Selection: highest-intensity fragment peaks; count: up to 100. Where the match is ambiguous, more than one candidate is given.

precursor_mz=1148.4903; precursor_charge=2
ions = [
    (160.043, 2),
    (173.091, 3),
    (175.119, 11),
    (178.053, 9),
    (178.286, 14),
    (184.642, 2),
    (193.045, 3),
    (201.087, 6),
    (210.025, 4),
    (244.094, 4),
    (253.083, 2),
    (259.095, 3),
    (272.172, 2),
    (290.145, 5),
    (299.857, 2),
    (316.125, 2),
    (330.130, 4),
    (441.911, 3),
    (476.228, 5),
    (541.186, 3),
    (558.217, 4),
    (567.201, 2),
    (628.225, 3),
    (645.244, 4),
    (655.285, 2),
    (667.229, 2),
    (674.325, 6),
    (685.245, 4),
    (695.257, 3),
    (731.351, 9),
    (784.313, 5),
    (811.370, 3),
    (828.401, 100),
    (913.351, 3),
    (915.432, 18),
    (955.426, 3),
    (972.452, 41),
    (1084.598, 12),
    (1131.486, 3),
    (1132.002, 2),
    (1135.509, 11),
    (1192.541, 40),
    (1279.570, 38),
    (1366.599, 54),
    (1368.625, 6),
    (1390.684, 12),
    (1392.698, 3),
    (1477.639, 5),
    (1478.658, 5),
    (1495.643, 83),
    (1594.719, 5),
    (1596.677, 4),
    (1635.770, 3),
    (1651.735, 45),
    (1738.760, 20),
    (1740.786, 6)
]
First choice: AEENNSGVESSGYGSPGPTWDR
Probability: 99%
Chemical formula: C95H138N28O39 | Explained intensity: 83% | Bond coverage: 18 of 21 | Source protein: ATP-dependent RNA helicase A (Dhx9, O70133) | Residues: 122-143 | Neutral mass: 2294.966 Da
Peak annotations:
173.091	a2
175.119	y1
201.087	b2
244.094	internal EN
290.145	y2
316.125	internal NNS
330.130	b3
476.228	y3
541.186	b5-NH3
558.217	b5
628.225	b6-NH3
645.244	b6
674.325	y5
685.245	b7-NH3
731.351	y6
784.313	b8-NH3
811.370	y7-NH3
828.401	y7
913.351	b9-NH3
915.432	y8
955.426	y9-NH3
972.452	y9
1135.509	y10
1192.541	y11
1279.570	y12
1366.599	y13
1477.639	y14-H2O
1495.643	y14
1594.719	y15
1651.735	y16
1738.760	y17

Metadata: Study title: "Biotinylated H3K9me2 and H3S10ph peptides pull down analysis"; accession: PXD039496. Species of origin: Mus musculus. Conditions of this sample: strain: EGFP-SSC cell line; material: spermatogonial stem cell lysate; treatment: H3K9me2 peptide bait; time: 48 h differentiation co-culture; extract: biotin-streptavidin peptide pull-down, on-bead digest. Proteins were digested with trypsin. These spectra were measured on Orbitrap Fusion Lumos. These are deconvoluted peaks, so an ion of higher charge, the precursor included, can appear at its 1+ m/z.